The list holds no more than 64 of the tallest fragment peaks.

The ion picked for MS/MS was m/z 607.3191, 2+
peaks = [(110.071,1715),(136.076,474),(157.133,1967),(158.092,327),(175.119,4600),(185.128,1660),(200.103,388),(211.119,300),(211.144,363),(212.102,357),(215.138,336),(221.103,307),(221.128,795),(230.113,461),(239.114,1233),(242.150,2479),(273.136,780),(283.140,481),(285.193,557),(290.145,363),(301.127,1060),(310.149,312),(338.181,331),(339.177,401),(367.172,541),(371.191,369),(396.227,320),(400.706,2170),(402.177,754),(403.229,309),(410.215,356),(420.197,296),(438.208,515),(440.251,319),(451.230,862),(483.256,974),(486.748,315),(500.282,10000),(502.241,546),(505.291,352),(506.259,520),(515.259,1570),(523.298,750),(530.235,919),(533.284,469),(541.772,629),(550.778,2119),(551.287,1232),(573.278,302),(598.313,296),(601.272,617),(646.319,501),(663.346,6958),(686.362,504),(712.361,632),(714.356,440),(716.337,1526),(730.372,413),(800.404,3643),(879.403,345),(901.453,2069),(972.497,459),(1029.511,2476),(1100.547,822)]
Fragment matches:
| m/z | ion |
|---|---|
| 500.282 | y4 |
| 663.346 | y5 |
| 175.119 | y1 |
| 800.404 | y6 |
| 242.150 | b3 |
| 1029.511 | y9 |
| 400.706 | y6^2 |
| 550.778 | y10^2 |
| 901.453 | y7 |
| 157.133 | a2 |
| 110.071 | imm. H |
| 185.128 | b2 |
| 515.259 | y9^2 |
| 239.114 | int(TH) |
| 551.287 | b6 |
| 301.127 | int(HY) |
| 483.256 | y4-NH3 |
| 451.230 | y7^2 |
| 1100.547 | y10 |
| 273.136 | int(HY-CO) |
| 402.177 | int(THY) |
| 523.298 | a6 |
| 541.772 | y10-H2O^2 |
| 367.172 | int(GATH) |
| 686.362 | a7 |
| 646.319 | y5-NH3 |
| 136.076 | imm. Y |
| 533.284 | b6-H2O |
| 230.113 | int(GAT) |
| 972.497 | y8 |
| 714.356 | b7 |
| 200.103 | int(AGA) |
| 211.144 | int(PL) |
| 290.145 | y2 |
| 212.102 | int(GAT-H2O) |
| 158.092 | y1-NH3 |
| 396.227 | b5-H2O |
| 486.748 | y8^2 |
| 310.149 | int(ATH) |
| 403.229 | y3 |
| 221.103 | int(TH-H2O) |
| 211.119 | int(TH-CO) |
| 598.313 | p-H2O^2 |
Match: LAGATHYPLDR
Certainty: secure
Mass error: -1.2 ppm; Bonds covered: 10 of 10; Observed mass: 1212.624 Da

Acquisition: Conditions of this sample: run type: standard. The fragments were produced by HCD. No biological sample was used; the peptides were synthesised.